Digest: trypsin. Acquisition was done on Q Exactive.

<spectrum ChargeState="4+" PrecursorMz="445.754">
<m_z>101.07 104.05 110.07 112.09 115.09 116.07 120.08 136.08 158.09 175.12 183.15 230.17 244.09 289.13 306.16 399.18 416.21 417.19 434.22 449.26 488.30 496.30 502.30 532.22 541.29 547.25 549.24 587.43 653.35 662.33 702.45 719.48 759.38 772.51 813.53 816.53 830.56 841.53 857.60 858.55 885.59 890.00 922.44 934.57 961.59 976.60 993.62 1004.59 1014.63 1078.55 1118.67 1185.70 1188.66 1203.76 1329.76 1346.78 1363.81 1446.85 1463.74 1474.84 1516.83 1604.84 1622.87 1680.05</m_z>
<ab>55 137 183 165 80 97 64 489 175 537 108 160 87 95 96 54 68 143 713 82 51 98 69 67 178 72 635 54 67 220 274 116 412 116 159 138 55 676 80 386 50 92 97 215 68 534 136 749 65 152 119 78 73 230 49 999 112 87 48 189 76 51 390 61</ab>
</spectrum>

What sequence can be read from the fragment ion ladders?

Since the precursor at m/z 445.754 has charge 4+, its neutral mass is 1778.987 Da.

y ions: C-terminus first, starting mass water plus a proton (19.018):
y1 175.12: +156.10 = R
y2 306.16: +131.04 = M
y3 434.22: +128.06 = Q
y4 549.24: +115.02 = D
y5 662.33: +113.09 = L/I
y6 759.38: +97.05 = P
y7 922.44: +163.06 = Y
y8 1078.55: +156.11 = R
Spacing between the final y ion and MH+: 701.44 = a gap, perhaps D + K(+229.16), after taking off the terminal +229.16

The b ions, taken from the N-terminus, build up from a proton (1.007):
b1 587.43: +586.42 = K(+229.16) with the terminal +229.16
b2 702.45: +115.02 = D
b3 858.55: +156.10 = R
b5 1118.67: +260.12 = a gap, perhaps L/I + M(+15.99), or P + Y
b7 1346.78: +228.11 = a gap, perhaps D + L/I, or E + V, or M + P
b8 1474.84: +128.06 = Q
Spacing between the final b ion and MH+ minus water: 287.14 = a gap, perhaps M + R, or T + W

Result: (+229.16)-K(+229.16)DRYPIDQMR, 1778.987 Da (calculated). Telling L from I takes more than these masses.

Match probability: 99%
Labelled peaks: 175.12 -> y1; 306.16 -> y2; 434.22 -> y3; 549.24 -> y4; 662.33 -> y5; 759.38 -> y6; 922.44 -> y7; 1078.55 -> y8; 587.43 -> b1; 702.45 -> b2; 858.55 -> b3; 1118.67 -> b5; 1346.78 -> b7; 1474.84 -> b8; 158.09 -> y1-NH3; 289.13 -> y2-NH3; 416.21 -> y3-H2O; 417.19 -> y3-NH3; 532.22 -> y4-NH3; 841.53 -> b3-NH3; 1004.59 -> b4-NH3; 1329.76 -> b7-NH3; 830.56 -> a3; 1446.85 -> a8; 244.09 -> int(DQ); 101.07 -> imm Q; 104.05 -> imm M; 112.09 -> imm R-NH3; 136.08 -> imm Y; 230.17 -> whole tag